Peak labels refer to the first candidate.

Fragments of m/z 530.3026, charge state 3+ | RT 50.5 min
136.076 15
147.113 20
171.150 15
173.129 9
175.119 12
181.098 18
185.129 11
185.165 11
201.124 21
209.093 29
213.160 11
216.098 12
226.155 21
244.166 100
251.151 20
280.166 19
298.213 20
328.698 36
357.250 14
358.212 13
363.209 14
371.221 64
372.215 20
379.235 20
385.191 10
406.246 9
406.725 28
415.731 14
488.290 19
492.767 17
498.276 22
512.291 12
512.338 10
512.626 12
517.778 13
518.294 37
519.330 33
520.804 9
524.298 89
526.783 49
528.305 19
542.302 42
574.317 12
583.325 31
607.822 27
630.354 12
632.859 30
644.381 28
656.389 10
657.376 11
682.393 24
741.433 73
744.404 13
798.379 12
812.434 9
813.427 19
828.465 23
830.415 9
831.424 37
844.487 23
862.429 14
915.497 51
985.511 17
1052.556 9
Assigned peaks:
y1	147.113
y2	244.166
y3	357.250
y4	488.290
y6	644.381
y7	741.433
y7^2+	371.221
y8	828.465
y9	915.497
y10	1052.556
y10^2+	526.783
y11^2+	583.325
y12^2+	632.859
y13^2+	682.393
y2-18	226.155
y10-18^2+	517.778
y11-18^2+	574.317
b2-17	209.093
b4-18	406.246
b5-18	519.330
b6-18	656.389
b6-17	657.376
b6-18^2+	328.698
b7-17	744.404
b7-18^2+	372.215
b8-18^2+	415.731
b10-17	985.511
b10-18^2+	492.767
b11-18^2+	542.302
b12-18^2+	607.822
prec-18^3+	524.298
internal VI-28	185.165
internal VI	213.160
internal IH	251.151
internal PGVM	385.191
internal PGVML	498.276
Possible identities:
1. QPVVIHSSPGVMLPK: almost certain
Modified residues: none
Chemical formula: C72H121N19O19S
Cleavages seen: 12 of 14
Protein's organism: Cricetulus griseus
Neutral mass: 1587.886 Da
Order not fixed by the main ion series: Q1-P2, G10-V11

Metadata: Derived from Cricetulus griseus. The sample: strain: CHO-K1GS (non-antibody producing); material: cell pellet; medium: CD FortiCHO with 4 mM L-glutamine; treatment: cycloheximide before harvest; dose: 100 µg/ml for 5 min; time: 96 h (exponential phase). Proteins were subjected to digestion with trypsin. Spectra were acquired by HCD fragmentation; the instrument was Orbitrap Eclipse.